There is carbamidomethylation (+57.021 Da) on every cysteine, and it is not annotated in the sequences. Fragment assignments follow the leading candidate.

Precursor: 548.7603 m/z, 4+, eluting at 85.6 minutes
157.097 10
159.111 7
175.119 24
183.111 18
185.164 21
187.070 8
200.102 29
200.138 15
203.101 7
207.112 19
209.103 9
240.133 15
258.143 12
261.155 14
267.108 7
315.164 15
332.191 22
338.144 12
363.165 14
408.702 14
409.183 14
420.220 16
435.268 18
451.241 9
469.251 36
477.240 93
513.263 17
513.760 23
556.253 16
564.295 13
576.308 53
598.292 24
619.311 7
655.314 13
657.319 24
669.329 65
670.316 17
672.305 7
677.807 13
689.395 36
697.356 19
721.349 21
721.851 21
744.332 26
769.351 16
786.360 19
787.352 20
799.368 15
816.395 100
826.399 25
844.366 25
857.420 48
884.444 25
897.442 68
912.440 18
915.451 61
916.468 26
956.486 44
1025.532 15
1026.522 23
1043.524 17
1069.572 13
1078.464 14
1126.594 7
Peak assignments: y2 +NK (261.16), y3 +A (332.19), y4 +H (469.25), y5 +E (598.29), y5 3+ (200.10), y6 +A (669.33), y7 +F (816.40), y7 2+ (408.70), y9 +QV (1043.52), b7 (657.32), b8 +E (786.36), b10 +EY (1078.46), y3-NH3 (315.16), y4-H2O (451.24), y7-NH3 (799.37), y9-H2O 2+ (513.26), int. GV (157.10), int. HA (209.10), int. EK-H2O (240.13), int. EK (258.14), int. EH (267.11), int. AEH (338.14), int. YAQ (363.17), int. AEHA (409.18)
Top hit: AGDEKGVEEYAQVFAEHANK, 0.99
Mods: none | Calculated monoisotopic mass: 2191.0182 Da | Error: -2.8 ppm | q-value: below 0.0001 | Residues whose order the peaks leave open: A1-V7, E9-Y10, Q12-V13, N19-K20

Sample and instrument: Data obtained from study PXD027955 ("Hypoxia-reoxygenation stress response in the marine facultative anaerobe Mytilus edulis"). Sample: Mytilus edulis. Conditions of this sample: material: digestive gland mitochondria; extract: phosphoprotein enrichment; treatment: normoxic control. Digestion enzyme: trypsin. Source instrument: Q Exactive.